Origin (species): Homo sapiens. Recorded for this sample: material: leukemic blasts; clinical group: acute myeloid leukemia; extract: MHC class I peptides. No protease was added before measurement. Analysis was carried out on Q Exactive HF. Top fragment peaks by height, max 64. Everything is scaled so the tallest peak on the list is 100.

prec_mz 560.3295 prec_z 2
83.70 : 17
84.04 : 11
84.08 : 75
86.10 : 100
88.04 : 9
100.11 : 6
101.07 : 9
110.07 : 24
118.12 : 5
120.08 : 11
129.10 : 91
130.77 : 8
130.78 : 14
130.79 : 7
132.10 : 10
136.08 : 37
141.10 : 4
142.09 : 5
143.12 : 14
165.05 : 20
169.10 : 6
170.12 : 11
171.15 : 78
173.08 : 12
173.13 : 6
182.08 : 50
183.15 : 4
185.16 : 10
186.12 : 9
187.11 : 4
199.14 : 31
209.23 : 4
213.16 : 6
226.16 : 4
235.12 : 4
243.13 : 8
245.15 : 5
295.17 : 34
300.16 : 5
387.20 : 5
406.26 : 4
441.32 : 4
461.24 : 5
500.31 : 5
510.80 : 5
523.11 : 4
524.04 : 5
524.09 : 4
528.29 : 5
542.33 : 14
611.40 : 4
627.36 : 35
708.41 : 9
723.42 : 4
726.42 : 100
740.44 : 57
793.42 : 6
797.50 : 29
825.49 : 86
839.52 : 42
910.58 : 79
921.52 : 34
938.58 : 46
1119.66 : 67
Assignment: VVKRQDVLY
Posterior probability: 0.99
Elemental formula: C51H86N14O14
Bonds covered: 7 of 8
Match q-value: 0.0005
Measured neutral mass: 1118.644 Da
Fragment matches: 84.04 immonium Q-NH3; 84.08 immonium K-NH3; 86.10 immonium L/I; 88.04 immonium D; 101.07 immonium Q; 136.08 immonium Y; 171.15 a(2); 182.08 y(1); 185.16 internal-VL-CO; 199.14 b(2); 213.16 internal-VL; 295.17 y(2); 510.80 y(8)^2+; 528.29 internal-KRQD; 611.40 b(5); 708.41 b(6)-H2O; 726.42 b(6); 793.42 y(6); 797.50 a(7); 825.49 b(7); 910.58 a(8); 921.52 y(7); 938.58 b(8); 1119.66 parent